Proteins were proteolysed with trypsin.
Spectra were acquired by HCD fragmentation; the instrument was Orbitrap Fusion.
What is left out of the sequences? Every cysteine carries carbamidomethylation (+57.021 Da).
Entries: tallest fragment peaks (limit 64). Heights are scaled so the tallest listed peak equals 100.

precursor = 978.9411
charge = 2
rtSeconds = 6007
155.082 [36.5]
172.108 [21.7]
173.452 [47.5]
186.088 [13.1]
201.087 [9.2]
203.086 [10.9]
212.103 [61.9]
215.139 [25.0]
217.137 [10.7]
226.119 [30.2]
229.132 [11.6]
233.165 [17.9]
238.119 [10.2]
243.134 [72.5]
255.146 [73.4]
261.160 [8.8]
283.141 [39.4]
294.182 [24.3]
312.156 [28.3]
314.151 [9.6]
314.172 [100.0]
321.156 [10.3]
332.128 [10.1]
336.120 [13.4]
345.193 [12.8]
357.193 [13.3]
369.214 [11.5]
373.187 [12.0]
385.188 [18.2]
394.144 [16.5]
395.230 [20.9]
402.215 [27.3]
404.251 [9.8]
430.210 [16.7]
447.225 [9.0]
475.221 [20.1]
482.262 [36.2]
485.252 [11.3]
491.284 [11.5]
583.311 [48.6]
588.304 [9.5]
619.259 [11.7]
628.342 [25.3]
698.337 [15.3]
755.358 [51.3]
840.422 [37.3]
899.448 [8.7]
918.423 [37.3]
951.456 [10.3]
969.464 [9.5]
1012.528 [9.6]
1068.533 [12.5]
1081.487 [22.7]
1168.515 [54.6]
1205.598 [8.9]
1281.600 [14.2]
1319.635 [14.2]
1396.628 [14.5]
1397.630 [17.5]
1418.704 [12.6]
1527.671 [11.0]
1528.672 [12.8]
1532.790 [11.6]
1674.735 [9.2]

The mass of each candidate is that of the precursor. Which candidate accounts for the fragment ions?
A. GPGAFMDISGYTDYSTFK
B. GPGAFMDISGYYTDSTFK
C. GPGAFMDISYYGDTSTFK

Option C. In terms of matched b and y ions, the counts are 13 for A, 14 for B and 17 for C.

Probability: 99%
Fragment ions: {"y2 +FK": 294.182, "y3 +T": 395.230, "y4 +S": 482.262, "y5 +T": 583.311, "y6 +D": 698.337, "y7 +G": 755.358, "y8 +Y": 918.423, "y9 +Y": 1081.487, "y10 +S": 1168.515, "y11 +I": 1281.600, "y12 +D": 1396.628, "y13 +M": 1527.671, "y14 +F": 1674.735, "b2 +GP": 155.082, "b3 +G": 212.103, "b4 +A": 283.141, "b5 +F": 430.210, "a4": 255.146, "a5": 402.215, "int. PGA": 226.119, "int. YGD": 336.120, "int. PGAF": 373.187, "int. FMD": 394.144, "int. PGAFMD": 619.259, "y12 isotope": 1397.630, "y13 isotope": 1528.672}